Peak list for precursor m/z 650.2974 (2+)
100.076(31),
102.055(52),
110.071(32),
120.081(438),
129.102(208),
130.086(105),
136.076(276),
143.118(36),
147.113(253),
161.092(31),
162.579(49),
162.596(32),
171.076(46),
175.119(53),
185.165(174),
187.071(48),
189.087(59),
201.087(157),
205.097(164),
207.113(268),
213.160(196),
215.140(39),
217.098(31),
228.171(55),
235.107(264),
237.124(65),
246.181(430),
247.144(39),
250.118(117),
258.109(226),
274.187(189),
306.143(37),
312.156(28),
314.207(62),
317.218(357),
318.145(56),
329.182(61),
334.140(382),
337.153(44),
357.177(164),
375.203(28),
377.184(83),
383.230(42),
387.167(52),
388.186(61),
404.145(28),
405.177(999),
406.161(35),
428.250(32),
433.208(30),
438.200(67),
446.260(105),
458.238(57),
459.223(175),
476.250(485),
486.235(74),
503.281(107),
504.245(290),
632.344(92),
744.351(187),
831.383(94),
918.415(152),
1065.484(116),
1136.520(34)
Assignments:
175.12  y1 +R
274.19  y2 +V
744.35  y6
831.38  y7 +S
918.42  y8 +S
1065.48  y9 +F
1136.52  y10 +A
235.11  b2 +YA
217.10  b2-H2O
207.11  a2
306.14  internal AFS
102.06  immonium E
120.08  immonium F
136.08  immonium Y
Peptide matches: {"YAFSSPEEDVR": "99%"}
Modifications: none; Precursor error: +1.8 ppm; Explained intensity: 25%; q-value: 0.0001; Protein match: Chromogranin-A (CHGA, H0ZQT5); Species: Taeniopygia guttata; Measured neutral mass: 1298.580 Da

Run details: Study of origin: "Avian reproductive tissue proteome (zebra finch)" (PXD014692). The sample is from Taeniopygia guttata. Sample details: run type: fraction series; extract: RIPA buffer protein extract, SDS-PAGE in-gel tryptic digest. Protease: trypsin. Data were collected with HCD fragmentation on Q Exactive.